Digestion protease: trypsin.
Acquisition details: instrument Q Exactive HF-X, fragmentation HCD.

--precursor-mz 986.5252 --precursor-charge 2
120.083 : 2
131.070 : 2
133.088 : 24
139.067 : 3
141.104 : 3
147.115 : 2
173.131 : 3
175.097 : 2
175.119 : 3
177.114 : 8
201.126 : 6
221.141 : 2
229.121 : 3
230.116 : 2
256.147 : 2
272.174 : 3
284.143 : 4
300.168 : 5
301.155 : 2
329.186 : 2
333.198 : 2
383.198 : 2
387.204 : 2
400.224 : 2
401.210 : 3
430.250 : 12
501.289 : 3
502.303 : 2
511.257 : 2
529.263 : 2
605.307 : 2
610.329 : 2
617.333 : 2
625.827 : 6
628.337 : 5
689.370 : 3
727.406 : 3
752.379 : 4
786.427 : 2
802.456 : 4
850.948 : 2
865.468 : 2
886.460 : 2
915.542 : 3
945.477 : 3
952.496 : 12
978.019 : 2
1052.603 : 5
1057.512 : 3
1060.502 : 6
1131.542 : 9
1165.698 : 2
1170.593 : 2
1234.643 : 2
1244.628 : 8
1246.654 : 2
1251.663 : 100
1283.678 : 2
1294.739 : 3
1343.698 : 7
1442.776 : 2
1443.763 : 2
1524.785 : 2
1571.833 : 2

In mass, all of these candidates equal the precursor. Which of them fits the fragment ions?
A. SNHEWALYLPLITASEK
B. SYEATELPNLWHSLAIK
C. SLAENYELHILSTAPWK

C: SLAENYELHILSTAPWK. b and y ions matched in the spectrum: 1 for A, 1 for B and 18 for C.

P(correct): 0.99
Marked peaks: 147.115 (y(1)), 333.198 (y(2)), 430.250 (y(3)), 501.289 (y(4)), 689.370 (y(6)), 802.456 (y(7)), 915.542 (y(8)), 1052.603 (y(9)), 1165.698 (y(10)), 1294.739 (y(11)), 1571.833 (y(13)), 786.427 (y(13)(2+)), 850.948 (y(14)(2+)), 886.460 (y(15)(2+)), 201.126 (b(2)), 401.210 (b(4)), 1057.512 (b(9)), 529.263 (b(9)(2+)), 1170.593 (b(10)), 1283.678 (b(11)), 383.198 (b(4)-18), 1524.785 (b(14)-18), 173.131 (a(2)), 978.019 (prec-17(2+))
Likely co-fragmented peptide: DIATQVVIADAQEDDVLR (2+, m/z 986.02): 229.121 (b(2)), 502.303 (y(4)), 617.333 (y(5)), 628.337 (b(6)), 727.406 (b(7)), 945.477 (y(8)), 1060.502 (y(9)), 1131.542 (y(10)), 1244.628 (y(11)), 1343.698 (y(12)), 1442.776 (y(13))